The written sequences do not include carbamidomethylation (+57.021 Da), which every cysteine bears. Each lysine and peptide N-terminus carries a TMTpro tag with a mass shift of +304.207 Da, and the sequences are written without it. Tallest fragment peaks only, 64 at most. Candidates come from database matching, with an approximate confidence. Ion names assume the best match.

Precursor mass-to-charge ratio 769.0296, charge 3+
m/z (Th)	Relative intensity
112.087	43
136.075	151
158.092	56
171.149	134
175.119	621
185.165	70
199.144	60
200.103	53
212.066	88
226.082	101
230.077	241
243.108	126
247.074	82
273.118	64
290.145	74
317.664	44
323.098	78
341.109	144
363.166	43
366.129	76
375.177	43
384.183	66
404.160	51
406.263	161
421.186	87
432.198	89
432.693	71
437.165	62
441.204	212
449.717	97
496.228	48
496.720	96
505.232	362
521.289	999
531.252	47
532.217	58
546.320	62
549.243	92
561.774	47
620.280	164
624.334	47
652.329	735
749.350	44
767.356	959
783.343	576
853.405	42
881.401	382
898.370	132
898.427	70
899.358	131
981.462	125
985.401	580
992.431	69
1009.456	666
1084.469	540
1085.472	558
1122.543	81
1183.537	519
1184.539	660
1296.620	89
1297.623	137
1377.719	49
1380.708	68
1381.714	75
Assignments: 175.119 y1; 290.145 y2; 421.186 y3; 549.243 y4; 620.280 y5; 783.343 y6; 898.370 y7; 985.401 y8; 1084.469 y9; 1183.537 y10; 1296.620 y11; 406.263 b1; 521.289 b2; 652.329 b3; 767.356 b4; 881.401 b5; 1009.456 b6; 1122.543 b7; 158.092 y1-17; 273.118 y2-17; 404.160 y3-17; 532.217 y4-17; 749.350 b4-18; 992.431 b6-17; 624.334 a3; 853.405 a5; 981.462 a6; 171.149 internal VV-28; 199.144 internal VV; 200.103 internal AQ; 230.077 internal DN; 243.108 internal NQ; 247.074 internal DM; 363.166 internal YAQ; 366.129 internal SDY; 437.165 internal SDYA; 112.087 imm R-17; 136.075 imm Y; 1085.472 y9 isotope; 1184.539 y10 isotope; 1297.623 y11 isotope
Possible peptides:
1. TDMDNQIVVSDYAQMDR | 99%
Modifications: only the fixed ones
Theoretical neutral mass: 2304.0687 Da
Error: -0.7 ppm
Share of listed intensity explained: 83%
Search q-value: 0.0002
Protein: T-complex protein 1 subunit delta (CCT4, P50991)
Taxon: Homo sapiens
Neutral mass: 2304.067 Da
Stretches of unproven order: none

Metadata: The analysed material came from Homo sapiens. Proteins were cut into peptides with trypsin. Spectra were acquired by HCD fragmentation.